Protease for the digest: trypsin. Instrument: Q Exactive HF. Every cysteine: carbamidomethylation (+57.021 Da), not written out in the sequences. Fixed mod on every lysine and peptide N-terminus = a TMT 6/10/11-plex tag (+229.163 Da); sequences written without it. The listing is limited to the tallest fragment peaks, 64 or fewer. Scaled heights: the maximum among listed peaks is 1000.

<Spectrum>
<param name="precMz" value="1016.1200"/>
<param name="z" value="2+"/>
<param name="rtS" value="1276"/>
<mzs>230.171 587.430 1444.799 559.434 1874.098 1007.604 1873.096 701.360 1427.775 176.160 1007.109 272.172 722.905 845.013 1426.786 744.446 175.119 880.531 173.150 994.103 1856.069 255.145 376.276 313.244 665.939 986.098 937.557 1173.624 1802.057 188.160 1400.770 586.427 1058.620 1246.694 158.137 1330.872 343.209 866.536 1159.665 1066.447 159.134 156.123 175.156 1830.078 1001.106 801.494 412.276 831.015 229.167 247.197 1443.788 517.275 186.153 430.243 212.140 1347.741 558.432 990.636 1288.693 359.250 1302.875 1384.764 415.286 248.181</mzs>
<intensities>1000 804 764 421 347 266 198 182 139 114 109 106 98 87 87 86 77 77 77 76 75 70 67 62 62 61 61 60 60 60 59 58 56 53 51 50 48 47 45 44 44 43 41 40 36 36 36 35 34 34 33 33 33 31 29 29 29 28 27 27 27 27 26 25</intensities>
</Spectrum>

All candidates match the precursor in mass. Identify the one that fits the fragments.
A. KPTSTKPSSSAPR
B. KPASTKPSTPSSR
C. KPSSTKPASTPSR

A, i.e. KPTSTKPSSSAPR.

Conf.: 99%
Marked peaks:
ion	m/z
y1	175.119
y2	272.172
y3	343.209
y4	430.243
y5	517.275
y7	701.360
y8	1058.620
y9	1159.665
y10	1246.694
y11	1347.741
y12	1444.799
y12(2+)	722.905
b1	587.430
b6	1330.872
b6(2+)	665.939
b9(2+)	801.494
b10(2+)	845.013
b11(2+)	880.531
y2-17	255.145
y12-18	1426.786
y12-17	1427.775
a1	559.434
a6	1302.875
precursor-18(2+)	1007.109
precursor-17(2+)	1007.604
PTSTK internal	744.446
cleaved tag	230.171